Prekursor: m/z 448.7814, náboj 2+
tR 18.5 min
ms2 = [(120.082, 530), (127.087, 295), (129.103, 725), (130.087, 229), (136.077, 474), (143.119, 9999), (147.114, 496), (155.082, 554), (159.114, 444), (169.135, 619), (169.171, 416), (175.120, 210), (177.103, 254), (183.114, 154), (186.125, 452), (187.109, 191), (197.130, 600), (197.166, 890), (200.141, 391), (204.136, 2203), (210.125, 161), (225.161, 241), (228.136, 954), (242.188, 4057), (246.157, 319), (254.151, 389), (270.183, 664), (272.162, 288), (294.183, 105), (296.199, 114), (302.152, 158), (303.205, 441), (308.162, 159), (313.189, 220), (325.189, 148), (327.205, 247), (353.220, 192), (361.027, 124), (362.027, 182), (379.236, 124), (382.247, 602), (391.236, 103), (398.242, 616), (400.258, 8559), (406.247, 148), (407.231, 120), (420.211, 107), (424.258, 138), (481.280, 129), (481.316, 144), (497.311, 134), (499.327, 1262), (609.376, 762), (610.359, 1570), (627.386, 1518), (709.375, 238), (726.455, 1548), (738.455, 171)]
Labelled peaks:
y1: 147.114
y2: 204.136
y3: 303.205
y4: 400.258
y5: 499.327
y6: 627.386
y7: 726.455
b2: 270.183
b3: 398.242
b4: 497.311
y1-H2O: 129.103
y1-NH3: 130.087
y2-H2O: 186.125
y2-NH3: 187.109
y4-H2O: 382.247
y6-NH3: 610.359
a1: 143.119
a2: 242.188
internal VP-CO: 169.135
internal VP: 197.130
internal VQ-CO: 200.141
internal VQ: 228.136
internal PVG: 254.151
internal VPV: 296.199
internal QVP: 325.189
internal VQV: 327.205
internal VPVG: 353.220
internal VQVP: 424.258
Plausible peptides:
1. [+57.0215]-IVQVPVGK	90%
Elemental formula: C41H73N11O11 | Precursor mass error: -1.0 ppm | Share of listed intensity explained: 83% | Bond coverage: 7 of 7 | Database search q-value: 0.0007 | Neutral mass: 895.548 Da | Order not shown by the fragments: none

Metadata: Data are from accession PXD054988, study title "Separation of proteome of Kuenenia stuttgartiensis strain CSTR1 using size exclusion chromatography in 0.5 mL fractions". Source species: Candidatus Kuenenia stuttgartensis. Sample details: run type: fraction series; strain: CSTR1; material: cell extract; extract: size exclusion fraction F3 (0.5 mL); fraction: F3. Proteins were proteolysed with trypsin. Fragmentation was carried out by HCD, with Orbitrap Fusion as the instrument.